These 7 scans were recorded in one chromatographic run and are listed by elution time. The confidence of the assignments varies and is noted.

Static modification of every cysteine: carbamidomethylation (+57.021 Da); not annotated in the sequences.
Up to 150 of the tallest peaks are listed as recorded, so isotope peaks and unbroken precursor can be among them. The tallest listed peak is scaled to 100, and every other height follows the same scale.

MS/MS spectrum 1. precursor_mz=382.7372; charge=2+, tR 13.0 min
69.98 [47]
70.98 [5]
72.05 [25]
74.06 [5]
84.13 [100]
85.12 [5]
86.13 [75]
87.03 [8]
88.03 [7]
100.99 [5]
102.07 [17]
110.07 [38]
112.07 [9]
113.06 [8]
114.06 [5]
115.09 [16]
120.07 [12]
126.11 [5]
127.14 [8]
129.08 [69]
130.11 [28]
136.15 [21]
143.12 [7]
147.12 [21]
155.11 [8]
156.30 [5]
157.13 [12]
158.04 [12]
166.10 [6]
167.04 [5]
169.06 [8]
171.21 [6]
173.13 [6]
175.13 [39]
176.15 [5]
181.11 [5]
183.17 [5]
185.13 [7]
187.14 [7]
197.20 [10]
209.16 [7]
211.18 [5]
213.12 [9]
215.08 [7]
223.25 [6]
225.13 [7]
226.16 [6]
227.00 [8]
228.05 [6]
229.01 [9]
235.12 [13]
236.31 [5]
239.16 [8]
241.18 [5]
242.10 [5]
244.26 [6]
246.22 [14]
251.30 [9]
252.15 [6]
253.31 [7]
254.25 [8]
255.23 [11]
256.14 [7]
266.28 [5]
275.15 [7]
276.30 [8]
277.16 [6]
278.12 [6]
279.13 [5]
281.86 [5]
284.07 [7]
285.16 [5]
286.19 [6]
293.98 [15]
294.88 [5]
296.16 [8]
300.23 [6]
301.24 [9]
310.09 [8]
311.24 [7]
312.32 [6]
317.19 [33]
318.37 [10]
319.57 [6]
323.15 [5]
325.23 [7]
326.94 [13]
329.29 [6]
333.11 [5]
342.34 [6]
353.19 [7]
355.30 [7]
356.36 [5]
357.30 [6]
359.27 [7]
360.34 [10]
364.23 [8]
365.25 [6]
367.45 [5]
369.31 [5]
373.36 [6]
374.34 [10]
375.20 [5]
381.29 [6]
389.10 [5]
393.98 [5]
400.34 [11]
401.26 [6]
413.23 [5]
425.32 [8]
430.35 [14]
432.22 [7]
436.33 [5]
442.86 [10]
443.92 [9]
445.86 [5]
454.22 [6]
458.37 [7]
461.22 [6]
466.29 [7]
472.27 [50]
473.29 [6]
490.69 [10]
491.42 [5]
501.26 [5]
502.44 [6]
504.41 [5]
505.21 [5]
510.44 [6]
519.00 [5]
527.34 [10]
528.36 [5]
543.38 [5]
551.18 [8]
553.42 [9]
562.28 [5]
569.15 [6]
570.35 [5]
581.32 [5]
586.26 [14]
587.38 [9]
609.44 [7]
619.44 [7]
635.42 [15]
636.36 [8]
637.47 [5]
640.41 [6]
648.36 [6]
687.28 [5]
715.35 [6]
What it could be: no peptide assigned

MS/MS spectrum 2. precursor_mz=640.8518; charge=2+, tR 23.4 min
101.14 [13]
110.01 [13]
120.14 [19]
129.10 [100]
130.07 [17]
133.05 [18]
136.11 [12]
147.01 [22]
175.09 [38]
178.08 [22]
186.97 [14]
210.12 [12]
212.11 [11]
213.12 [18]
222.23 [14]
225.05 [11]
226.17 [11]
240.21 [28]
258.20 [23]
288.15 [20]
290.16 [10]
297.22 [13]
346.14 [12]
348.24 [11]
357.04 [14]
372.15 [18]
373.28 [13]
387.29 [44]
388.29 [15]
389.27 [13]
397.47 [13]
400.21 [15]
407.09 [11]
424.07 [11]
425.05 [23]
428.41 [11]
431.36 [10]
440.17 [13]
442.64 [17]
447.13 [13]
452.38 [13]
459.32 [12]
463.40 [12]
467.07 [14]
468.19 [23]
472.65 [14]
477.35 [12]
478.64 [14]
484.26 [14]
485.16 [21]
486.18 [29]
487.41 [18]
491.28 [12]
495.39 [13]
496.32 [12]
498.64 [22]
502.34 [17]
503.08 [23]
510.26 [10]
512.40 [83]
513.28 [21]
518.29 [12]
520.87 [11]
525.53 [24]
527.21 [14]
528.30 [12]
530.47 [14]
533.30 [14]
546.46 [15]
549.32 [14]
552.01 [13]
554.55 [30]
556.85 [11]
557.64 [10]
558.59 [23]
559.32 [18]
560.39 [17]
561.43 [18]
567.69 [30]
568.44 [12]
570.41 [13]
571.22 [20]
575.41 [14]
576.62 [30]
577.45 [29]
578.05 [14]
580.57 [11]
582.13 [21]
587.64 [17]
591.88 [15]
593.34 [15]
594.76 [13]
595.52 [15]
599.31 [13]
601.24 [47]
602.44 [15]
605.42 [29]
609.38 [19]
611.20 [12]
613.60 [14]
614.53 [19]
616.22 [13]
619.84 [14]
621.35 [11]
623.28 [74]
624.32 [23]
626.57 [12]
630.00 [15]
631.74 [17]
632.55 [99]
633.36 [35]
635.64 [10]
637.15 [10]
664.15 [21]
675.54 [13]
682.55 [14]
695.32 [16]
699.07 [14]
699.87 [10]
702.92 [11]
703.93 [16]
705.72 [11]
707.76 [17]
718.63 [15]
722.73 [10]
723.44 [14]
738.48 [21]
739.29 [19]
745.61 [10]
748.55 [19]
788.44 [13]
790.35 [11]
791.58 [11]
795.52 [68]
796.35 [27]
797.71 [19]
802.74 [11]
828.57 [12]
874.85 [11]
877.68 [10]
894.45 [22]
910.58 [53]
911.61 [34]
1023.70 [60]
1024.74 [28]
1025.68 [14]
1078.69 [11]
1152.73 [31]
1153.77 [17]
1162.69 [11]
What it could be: no peptide assigned

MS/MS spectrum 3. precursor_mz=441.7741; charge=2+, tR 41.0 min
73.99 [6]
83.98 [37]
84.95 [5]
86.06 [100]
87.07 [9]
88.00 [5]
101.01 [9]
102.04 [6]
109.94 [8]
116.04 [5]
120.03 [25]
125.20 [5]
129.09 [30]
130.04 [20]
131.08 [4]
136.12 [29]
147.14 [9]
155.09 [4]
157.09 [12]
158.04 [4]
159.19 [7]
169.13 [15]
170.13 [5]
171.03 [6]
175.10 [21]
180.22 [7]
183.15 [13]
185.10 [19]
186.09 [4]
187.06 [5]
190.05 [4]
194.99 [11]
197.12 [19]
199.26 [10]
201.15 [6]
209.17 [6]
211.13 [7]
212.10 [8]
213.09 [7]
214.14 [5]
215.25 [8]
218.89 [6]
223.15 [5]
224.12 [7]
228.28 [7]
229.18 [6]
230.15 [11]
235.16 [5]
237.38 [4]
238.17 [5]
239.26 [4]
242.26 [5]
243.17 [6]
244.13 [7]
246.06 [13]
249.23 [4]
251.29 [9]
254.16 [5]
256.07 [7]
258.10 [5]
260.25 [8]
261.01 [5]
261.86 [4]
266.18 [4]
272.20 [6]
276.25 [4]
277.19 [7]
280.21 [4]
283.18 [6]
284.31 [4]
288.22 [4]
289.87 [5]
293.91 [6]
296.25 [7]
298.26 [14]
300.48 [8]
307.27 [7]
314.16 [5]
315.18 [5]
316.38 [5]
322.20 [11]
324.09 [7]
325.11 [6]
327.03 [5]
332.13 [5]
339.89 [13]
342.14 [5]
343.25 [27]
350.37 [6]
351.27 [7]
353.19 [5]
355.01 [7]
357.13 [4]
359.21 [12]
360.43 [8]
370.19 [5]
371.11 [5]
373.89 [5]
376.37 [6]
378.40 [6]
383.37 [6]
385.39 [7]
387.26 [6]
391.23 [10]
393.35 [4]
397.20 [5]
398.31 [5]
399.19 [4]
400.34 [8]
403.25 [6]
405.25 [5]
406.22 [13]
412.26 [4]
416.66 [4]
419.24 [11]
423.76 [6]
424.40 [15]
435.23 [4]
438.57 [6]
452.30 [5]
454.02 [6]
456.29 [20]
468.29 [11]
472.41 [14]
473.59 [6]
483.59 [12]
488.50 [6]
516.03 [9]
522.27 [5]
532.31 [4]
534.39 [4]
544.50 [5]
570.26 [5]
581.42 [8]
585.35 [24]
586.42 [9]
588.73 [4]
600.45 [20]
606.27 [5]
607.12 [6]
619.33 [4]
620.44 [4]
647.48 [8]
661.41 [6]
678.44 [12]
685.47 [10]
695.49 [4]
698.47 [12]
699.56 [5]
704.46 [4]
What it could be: unidentified

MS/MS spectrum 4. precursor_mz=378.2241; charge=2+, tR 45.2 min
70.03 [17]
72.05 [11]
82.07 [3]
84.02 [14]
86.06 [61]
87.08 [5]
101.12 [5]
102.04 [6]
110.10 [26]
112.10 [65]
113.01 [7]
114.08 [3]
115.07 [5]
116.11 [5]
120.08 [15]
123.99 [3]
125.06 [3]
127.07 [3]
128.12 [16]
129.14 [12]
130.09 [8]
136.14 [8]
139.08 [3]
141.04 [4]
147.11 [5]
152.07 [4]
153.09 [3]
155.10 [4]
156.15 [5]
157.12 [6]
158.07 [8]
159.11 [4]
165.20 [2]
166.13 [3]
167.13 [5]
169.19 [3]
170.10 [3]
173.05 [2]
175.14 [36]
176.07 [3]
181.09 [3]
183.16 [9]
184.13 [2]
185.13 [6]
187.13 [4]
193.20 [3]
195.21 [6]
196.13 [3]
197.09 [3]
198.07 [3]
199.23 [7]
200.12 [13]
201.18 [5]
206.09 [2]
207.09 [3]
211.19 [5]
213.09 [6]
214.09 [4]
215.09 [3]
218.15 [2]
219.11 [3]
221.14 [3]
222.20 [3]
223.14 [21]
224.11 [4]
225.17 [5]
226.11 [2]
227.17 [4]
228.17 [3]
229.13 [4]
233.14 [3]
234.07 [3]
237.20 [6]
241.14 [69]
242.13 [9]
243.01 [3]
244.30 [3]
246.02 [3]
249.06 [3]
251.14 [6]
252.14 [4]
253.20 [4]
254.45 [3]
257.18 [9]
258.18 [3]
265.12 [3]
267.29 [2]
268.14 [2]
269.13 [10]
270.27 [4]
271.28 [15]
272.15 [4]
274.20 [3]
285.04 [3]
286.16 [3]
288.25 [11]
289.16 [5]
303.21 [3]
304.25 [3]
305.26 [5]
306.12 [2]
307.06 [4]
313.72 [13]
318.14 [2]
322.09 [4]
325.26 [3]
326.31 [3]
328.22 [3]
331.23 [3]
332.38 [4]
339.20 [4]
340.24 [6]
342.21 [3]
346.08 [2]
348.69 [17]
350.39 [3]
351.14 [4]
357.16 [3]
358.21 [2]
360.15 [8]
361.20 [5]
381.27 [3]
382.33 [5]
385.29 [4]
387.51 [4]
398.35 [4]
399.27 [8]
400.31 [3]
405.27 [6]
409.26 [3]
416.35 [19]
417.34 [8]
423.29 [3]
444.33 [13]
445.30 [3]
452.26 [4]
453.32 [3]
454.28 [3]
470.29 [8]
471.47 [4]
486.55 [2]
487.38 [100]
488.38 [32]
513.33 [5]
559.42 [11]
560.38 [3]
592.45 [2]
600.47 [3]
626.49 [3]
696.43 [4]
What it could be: not identified

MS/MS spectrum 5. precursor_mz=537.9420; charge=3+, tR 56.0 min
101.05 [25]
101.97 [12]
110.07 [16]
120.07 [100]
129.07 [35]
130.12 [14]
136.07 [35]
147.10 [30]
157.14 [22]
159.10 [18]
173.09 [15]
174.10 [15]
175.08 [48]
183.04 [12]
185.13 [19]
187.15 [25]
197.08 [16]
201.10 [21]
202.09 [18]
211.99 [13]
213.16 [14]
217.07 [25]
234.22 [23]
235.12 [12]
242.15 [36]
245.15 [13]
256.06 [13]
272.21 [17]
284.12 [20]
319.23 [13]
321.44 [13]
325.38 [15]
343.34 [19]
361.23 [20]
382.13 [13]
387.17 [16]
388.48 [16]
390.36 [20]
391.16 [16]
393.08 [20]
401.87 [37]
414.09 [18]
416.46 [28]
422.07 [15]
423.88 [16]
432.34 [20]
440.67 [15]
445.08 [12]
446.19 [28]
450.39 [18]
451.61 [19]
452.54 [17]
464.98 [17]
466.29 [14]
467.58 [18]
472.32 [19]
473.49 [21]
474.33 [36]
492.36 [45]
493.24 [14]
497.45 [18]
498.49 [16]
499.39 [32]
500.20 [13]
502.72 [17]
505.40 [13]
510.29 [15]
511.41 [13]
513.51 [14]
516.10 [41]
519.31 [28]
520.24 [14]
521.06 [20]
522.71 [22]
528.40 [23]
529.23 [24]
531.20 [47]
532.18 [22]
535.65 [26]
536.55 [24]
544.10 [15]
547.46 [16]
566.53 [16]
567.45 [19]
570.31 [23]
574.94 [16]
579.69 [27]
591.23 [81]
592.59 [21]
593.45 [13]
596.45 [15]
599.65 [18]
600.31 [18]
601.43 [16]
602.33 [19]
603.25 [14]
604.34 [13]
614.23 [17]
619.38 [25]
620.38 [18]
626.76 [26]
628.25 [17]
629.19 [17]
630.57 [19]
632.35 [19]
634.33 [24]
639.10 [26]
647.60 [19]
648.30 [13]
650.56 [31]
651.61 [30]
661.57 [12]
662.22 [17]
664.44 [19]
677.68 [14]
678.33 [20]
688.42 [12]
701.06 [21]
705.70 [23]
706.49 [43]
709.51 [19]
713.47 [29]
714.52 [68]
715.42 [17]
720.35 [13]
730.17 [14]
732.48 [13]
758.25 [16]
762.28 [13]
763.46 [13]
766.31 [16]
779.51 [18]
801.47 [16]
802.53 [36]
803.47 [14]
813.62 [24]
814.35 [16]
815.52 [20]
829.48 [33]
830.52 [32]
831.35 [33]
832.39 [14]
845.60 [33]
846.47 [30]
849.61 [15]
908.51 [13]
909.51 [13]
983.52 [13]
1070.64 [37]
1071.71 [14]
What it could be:
1) NSVLQSGFEAEFKR, 0.80
2) something else, 0.20
Assignments: y1 = 175.08; y3 = 450.39; y5 = 650.56; y6 = 779.51; y8 = 983.52; y8++ = 492.36; y9 = 1070.64; Imm-F = 120.07; y9 M+1 = 1071.71

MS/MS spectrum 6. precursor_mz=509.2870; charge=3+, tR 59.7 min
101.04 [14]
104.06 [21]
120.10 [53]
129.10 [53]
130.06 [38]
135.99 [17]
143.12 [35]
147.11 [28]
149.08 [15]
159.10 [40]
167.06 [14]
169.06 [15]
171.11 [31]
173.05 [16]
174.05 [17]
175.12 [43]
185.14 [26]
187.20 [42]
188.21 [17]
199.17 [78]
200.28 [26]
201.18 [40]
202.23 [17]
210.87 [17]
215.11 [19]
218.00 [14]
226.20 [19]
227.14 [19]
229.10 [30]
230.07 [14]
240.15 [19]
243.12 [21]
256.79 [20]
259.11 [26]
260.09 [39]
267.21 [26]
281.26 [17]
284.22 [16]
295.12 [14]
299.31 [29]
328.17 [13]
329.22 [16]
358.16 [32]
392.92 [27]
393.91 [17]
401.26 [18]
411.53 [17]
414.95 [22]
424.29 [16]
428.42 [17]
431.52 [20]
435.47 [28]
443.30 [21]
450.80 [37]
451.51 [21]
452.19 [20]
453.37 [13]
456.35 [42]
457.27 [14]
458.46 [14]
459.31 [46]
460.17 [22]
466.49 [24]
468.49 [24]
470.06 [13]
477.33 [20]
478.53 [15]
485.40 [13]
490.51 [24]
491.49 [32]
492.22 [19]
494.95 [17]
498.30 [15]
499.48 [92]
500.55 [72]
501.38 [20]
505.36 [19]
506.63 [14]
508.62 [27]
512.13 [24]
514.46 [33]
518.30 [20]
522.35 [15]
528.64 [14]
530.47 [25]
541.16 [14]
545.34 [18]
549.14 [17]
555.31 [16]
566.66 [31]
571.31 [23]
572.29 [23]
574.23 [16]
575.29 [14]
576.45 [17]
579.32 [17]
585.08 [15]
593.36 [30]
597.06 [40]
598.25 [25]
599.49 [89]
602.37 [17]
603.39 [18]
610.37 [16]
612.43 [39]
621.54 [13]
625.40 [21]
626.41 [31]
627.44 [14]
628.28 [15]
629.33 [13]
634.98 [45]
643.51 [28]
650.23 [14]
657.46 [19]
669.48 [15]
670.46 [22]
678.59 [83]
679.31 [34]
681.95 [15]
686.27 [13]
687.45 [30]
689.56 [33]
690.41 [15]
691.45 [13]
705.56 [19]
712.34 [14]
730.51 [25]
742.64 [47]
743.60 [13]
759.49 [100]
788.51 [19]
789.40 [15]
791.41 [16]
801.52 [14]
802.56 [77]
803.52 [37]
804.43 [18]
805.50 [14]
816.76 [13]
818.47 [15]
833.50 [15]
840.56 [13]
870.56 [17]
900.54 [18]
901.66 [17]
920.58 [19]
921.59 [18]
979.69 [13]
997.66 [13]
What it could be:
1) QKTGNNVNAPKNLK, 0.85
2) something else, 0.15
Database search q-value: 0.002
Assignments: y1 = 147.11; y2 = 260.09; y5 = 599.49; y6 = 670.46; y7++ = 392.92; y9 = 997.66; y9++ = 499.48; y11++ = 585.08; b3 = 358.16; b6 = 643.51; b7 = 742.64; y1-H2O or b2++ = 129.10; b7 M+1 = 743.60

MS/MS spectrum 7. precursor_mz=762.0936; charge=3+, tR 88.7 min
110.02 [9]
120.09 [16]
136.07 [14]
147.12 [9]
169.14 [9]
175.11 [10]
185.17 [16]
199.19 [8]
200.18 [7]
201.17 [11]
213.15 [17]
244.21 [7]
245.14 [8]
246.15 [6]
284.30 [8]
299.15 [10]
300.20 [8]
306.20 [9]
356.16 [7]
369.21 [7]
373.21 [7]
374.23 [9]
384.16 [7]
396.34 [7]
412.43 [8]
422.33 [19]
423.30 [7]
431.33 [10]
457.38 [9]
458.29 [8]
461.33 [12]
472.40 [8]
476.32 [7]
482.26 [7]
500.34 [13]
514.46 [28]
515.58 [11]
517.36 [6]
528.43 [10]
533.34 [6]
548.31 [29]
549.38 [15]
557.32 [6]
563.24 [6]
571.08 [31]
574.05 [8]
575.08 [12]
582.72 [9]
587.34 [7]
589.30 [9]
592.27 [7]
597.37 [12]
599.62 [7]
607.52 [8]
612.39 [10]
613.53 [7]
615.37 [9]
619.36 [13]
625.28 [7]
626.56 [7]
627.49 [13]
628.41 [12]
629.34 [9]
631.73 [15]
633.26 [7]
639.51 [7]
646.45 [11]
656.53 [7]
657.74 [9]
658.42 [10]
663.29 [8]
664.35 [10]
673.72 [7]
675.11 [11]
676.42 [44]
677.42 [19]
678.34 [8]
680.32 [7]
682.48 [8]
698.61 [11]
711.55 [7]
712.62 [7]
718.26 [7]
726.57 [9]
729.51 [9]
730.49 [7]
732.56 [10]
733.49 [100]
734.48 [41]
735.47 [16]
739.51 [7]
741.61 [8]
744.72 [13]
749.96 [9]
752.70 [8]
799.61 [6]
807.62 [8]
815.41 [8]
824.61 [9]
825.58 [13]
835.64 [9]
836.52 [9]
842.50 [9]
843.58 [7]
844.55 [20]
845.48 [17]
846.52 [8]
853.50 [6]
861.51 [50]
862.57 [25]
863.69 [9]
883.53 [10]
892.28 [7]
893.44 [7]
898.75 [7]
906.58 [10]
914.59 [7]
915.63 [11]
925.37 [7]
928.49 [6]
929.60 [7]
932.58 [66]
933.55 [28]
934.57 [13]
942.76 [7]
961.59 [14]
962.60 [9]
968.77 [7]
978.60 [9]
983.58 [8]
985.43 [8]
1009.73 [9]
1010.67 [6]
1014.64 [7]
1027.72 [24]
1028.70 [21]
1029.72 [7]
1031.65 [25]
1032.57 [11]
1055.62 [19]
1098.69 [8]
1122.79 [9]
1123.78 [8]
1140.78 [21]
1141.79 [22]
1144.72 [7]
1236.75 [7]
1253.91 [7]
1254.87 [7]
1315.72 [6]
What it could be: unidentified

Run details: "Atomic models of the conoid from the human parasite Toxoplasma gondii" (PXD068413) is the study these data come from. The sample comes from Toxoplasma gondii. Peptides were generated by digestion with trypsin. Run on Orbitrap Eclipse. Fragment m/z values are accurate only to about 0.5.